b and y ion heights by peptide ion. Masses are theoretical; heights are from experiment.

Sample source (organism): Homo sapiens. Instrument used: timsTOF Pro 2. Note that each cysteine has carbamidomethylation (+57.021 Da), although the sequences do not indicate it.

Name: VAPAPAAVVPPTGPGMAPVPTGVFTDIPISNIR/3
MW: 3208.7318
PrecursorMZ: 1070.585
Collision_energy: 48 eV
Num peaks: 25
171.113 867 b2
175.119 999 y1
268.166 494 b3
339.203 746 b4
402.246 593 y3
489.278 274 y4
507.293 615 b6
578.330 702 b7
677.398 110 b8
699.415 538 y6
765.420 790 y14 2+
776.466 637 b9
812.499 571 y7
873.519 340 b10
927.526 461 y8
1028.573 604 y9
1175.642 659 y10
1274.710 296 y11
1282.715 571 b15
1316.712 110 y26 2+
1331.732 428 y12
1413.756 285 b16
1529.832 483 y14
1628.901 263 y15
1725.953 351 y16

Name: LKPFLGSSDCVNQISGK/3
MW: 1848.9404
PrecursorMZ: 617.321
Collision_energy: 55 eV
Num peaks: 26
204.134 185 y2
242.186 63 b2
291.166 999 y3
372.226 144 b7 2+
373.214 191 y7 2+
404.250 261 y4
486.307 94 b4
532.309 319 y5
553.271 165 b10 2+
554.259 41 y10 2+
599.392 100 b5
646.352 755 y6
743.445 94 b7
745.420 224 y7
830.477 59 b8
905.451 185 y8
945.504 90 b9
1020.478 275 y9
1105.535 90 b10
1107.510 57 y10
1194.542 18 y11
1204.603 59 b11
1251.563 83 y12
1318.646 18 b12
1364.647 96 y13
1446.705 85 b13

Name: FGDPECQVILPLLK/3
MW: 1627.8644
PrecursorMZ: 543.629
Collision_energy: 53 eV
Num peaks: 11
260.197 617 y2
320.124 580 b3
373.281 426 y3
417.177 169 b4
470.334 720 y4
546.219 999 b5
696.502 521 y6
795.570 279 y7
834.309 353 b7
933.377 492 b8
1083.659 250 y9

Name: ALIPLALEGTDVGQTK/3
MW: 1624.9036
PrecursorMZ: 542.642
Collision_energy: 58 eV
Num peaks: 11
185.128 978 b2
248.160 945 y2
433.241 999 y4
532.309 601 y5
616.330 505 y12 2+
647.336 548 y6
692.471 698 b7
748.384 226 y7
805.405 709 y8
934.448 763 y9
1231.653 548 y12

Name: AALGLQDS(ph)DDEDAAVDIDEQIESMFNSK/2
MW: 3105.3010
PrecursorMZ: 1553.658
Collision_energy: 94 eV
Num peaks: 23
234.145 999 y2
313.187 669 b4
348.188 721 y3
426.271 690 b5
495.256 669 y4
554.330 453 b6
626.297 659 y5
669.357 783 b7
713.329 536 y6
842.371 360 y7
951.382 391 b9
955.455 515 y8
1066.409 350 b10
1083.514 844 y9
1195.451 505 b11
1310.478 196 b12
1327.583 216 y11
1381.516 515 b13
1440.667 103 y12
1452.553 247 b14
1551.621 340 b15
1555.694 103 y13
1654.763 598 y14

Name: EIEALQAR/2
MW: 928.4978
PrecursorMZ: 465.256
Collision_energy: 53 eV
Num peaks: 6
175.119 268 y1
243.134 307 b2
487.299 470 y4
558.336 999 y5
687.378 482 y6
800.462 245 y7

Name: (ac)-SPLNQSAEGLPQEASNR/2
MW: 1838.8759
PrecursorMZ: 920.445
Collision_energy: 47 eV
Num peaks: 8
175.119 951 y1
376.194 690 y3
454.230 999 b4
704.332 606 y6
801.385 868 y7
971.490 559 y9
1171.570 701 y11
1258.602 678 y12

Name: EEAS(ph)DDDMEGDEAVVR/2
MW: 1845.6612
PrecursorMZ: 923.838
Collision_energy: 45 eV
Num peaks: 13
175.119 999 y1
274.187 100 y2
444.293 239 y4
497.128 245 b4
573.336 370 y5
688.362 491 y6
745.384 460 y7
874.427 439 y8
1005.467 474 y9
1120.494 232 y10
1235.521 83 y11
1350.548 100 y12
1517.546 124 y13

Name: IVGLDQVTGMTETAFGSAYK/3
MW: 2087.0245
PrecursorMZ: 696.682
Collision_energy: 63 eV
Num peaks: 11
310.176 546 y2
383.265 536 b4
468.245 618 y4
498.292 474 b5
525.267 679 y5
626.351 258 b6
672.335 556 y6
743.372 721 y7
844.420 999 y8
883.488 679 b9
1462.688 639 y14